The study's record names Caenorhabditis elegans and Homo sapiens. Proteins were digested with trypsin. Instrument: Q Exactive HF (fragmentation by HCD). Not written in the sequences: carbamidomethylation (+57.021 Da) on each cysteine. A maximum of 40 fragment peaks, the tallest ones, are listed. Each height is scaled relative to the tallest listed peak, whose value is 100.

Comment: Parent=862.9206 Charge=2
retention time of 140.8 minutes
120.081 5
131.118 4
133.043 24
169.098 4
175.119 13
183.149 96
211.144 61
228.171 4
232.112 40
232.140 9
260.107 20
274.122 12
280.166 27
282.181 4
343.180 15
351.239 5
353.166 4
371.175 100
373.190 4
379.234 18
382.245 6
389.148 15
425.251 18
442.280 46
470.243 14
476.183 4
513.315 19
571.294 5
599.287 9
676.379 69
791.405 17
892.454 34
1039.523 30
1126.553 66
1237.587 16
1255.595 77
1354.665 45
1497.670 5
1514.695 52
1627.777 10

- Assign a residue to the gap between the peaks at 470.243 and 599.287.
  A gap of 129.044 fits glutamate (E), residue mass 129.043.

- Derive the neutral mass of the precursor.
  1723.827 Da, from (m/z − 1.00728) × 2.

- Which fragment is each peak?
  y1 +R (175.119) | y2 +G (232.140) | y4 +PL (442.280) | y5 +A (513.315) | y6 +Y (676.379) | y7 +D (791.405) | y8 +T (892.454) | y9 +F (1039.523) | y10 +S (1126.553) | y11 +E (1255.595) | y12 +V (1354.665) | y13 +C (1514.695) | y14 +L (1627.777) | b2 +PL (211.144) | b3 +C (371.175) | b4 +V (470.243) | b5 +E (599.287) | y4-NH3 (425.251) | y11-H2O (1237.587) | y13-NH3 (1497.670) | b3-H2O (353.166) | a2 (183.149) | a3 (343.180) | a5 (571.294) | int. AP (169.098) | int. CV-CO (232.112) | int. CV (260.107) | int. LC (274.122) | int. APL (282.181) | int. LCV (373.190) | int. CVE (389.148) | int. CVES (476.183) | F immonium (120.081) | C(cam) immonium (133.043)

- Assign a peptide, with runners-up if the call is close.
  - PLCVESFTDYAPLGR, firm

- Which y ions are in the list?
  y1, y2, y4, y5, y6, y7, y8, y9, y10, y11, y12, y13 and y14.

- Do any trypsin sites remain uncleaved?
  The peptide contains none.

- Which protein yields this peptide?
  Elongation factor 1-alpha (eef-1A.1, P53013, Caenorhabditis elegans), residues 409 to 423.